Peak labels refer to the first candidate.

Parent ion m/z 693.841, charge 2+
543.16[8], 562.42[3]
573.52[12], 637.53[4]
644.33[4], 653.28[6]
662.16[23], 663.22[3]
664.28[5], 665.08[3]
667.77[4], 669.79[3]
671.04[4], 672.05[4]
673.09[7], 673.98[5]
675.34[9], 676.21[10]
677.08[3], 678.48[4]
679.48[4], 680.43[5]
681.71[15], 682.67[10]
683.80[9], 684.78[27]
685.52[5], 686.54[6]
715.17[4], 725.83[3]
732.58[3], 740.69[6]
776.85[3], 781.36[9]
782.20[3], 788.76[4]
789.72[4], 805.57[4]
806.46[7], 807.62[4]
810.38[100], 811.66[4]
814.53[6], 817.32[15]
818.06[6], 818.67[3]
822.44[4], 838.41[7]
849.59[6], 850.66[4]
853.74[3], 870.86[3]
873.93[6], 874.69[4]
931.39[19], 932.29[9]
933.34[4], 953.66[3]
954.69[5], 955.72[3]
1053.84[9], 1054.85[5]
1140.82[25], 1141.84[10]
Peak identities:
y(5)	573.52
y(6)	686.54
y(7)	849.59
y(9)	1053.84
y(10)	1140.82
b(7)	814.53
y(7) isotope	850.66
y(9) isotope	1054.85
y(10) isotope	1141.84
Rank 1: M(+15.99)VSGM(+15.99)YLGDILR (probable)
Modifications: oxidation on M1 and oxidation on M5; Molecular formula: C59H99N15O19S2; Monoisotopic mass: 1385.6683 Da; Explained intensity: 16%; Protein: Phosphotransferase (SELMODRAFT_232972, D8S290); Location: 295-306; Observed mass: 1385.667 Da

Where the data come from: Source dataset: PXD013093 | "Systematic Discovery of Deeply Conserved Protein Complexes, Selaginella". The biological material was derived from Selaginella moellendorffii. Recorded for this sample: run type: fraction series; material: green tissue; extract: native protein extract, size exclusion chromatography; fraction: SEC fraction 23. The proteins underwent trypsin digestion. Instrument | Orbitrap Fusion Lumos. The fragment scans are low resolution (about ±0.5 m/z).